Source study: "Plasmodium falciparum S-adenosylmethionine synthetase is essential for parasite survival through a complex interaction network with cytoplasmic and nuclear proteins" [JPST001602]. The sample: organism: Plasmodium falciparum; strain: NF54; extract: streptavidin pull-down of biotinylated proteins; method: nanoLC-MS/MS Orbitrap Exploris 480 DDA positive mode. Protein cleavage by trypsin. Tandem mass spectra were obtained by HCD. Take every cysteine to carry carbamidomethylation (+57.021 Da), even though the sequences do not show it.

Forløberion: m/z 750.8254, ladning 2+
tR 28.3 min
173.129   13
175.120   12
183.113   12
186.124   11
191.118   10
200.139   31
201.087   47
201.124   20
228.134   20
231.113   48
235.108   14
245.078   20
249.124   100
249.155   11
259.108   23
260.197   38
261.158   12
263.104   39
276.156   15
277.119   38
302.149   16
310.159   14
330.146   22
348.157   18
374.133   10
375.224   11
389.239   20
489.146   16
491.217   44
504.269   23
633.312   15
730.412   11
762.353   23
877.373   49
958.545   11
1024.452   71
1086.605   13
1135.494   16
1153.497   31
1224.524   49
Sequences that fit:
* EFAEFDEEDLEK | 0.99
PTMs: none
Share of listed intensity explained: 64%
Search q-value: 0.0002
Measured neutral mass: 1499.636 Da
Stretches of unproven order: E1-F2, E11-K12
Fragment assignments: 201.09 internal AE | 235.11 internal FD-CO | 245.08 internal DE | 249.12 a2+ | 259.11 b2-H2O+ | 263.10 internal FD | 276.16 y2+ | 277.12 b2+ | 330.15 b3-H2O+ | 348.16 b3+ | 389.24 y3+ | 489.15 internal DEED | 504.27 y4+ | 633.31 y5+ | 762.35 y6+ | 877.37 y7+ | 1024.45 y8+ | 1135.49 y9-H2O+ | 1153.50 y9+ | 1224.52 y10+